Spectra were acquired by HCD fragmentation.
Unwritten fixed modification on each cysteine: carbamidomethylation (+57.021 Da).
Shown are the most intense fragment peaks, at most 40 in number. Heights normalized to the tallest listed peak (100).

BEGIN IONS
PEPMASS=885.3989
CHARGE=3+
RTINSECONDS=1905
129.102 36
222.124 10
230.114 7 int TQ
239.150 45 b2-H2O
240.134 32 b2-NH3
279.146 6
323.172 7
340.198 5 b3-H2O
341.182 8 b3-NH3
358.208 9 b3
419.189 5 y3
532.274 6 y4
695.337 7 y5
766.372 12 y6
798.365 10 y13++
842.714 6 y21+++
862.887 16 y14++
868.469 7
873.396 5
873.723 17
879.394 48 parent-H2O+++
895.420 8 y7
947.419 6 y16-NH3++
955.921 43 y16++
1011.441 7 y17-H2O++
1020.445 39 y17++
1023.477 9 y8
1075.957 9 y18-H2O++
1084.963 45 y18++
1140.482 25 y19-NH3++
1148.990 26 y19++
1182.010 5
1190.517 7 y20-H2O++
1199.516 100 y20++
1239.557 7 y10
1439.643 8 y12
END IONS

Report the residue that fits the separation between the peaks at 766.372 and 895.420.
Delta = 129.048; match: glutamate (E) (residue mass 129.043).

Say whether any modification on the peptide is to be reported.
None.

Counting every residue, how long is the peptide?
Length: 22 residues.

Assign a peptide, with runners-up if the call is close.
QKTQEEGEERAESEQEAYLRED [secure]